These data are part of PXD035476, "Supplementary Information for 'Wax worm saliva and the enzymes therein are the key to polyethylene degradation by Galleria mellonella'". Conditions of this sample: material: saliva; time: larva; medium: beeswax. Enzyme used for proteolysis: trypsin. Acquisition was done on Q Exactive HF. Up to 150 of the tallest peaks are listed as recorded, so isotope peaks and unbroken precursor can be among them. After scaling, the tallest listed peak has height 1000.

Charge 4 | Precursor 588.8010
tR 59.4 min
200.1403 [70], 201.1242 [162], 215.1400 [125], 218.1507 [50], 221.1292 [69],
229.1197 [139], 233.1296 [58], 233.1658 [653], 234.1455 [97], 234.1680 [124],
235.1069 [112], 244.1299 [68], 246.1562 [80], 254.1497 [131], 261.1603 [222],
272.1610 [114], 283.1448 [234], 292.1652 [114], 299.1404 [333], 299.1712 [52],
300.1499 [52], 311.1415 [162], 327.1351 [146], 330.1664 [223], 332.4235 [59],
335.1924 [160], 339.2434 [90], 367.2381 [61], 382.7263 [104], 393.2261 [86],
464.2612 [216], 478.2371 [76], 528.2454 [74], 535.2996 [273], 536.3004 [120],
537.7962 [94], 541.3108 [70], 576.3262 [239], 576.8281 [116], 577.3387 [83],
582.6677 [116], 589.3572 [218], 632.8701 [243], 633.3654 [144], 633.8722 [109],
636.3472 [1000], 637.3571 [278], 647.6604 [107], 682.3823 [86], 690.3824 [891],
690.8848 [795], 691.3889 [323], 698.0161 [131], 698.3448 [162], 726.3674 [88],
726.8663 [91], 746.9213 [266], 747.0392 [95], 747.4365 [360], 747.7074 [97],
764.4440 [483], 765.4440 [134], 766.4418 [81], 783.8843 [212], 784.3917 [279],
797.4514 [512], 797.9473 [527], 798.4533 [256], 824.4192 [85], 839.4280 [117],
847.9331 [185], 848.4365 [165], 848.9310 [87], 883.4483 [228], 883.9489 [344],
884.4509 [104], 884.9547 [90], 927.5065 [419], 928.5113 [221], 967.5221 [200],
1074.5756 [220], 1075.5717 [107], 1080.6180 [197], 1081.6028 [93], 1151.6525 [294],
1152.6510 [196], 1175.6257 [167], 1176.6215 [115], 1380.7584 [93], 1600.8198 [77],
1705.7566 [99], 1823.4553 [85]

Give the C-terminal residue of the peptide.
Arginine, R.

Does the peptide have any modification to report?
Nope.

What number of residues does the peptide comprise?
The peptide is 19 residues long.

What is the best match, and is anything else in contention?
LFYYAKDFETFYKTAAFAR [almost certain, 99%]

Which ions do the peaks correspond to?
636.3472 → y6
233.1658 → a2
764.4440 → y7
927.5065 → y8
883.9489 → y15++ isotope
784.3917 → y13++ isotope
535.2996 → y5
883.4483 → y15++
261.1603 → b2
928.5113 → y8 isotope
1074.5756 → y9
464.2612 → y4
783.8843 → y13++
847.9331 → y14++
1175.6257 → y10
848.4365 → y14++ isotope
698.3448 → y17+++ isotope
765.4440 → y7 isotope
698.0161 → y17+++
234.1680 → a2 isotope
536.3004 → y5 isotope
839.4280 → y14-NH3++
1176.6215 → y10 isotope
1075.5717 → y9 isotope
884.4509 → y15++ 2nd isotope
382.7263 → y7++
747.0392 → y18+++
537.7962 → y9++
726.8663 → y12++ isotope
884.9547 → y15++ 3rd isotope
726.3674 → y12++
848.9310 → y14++ 2nd isotope
393.2261 → y3
766.4418 → y7 2nd isotope
246.1562 → y2
244.1299 → TAA internal

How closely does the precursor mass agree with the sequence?
Against the calculated m/z of 588.7979, the error is +5.2 ppm.

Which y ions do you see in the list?
y2, y3, y4, y5, y6, y7, y8, y9, y10, y12, y13, y14, y15, y17 and y18.

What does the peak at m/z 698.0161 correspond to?
It is y17+++ at m/z 698.0161: the last 17 residues (YYAKDFETFYKTAAFAR), charge 3+.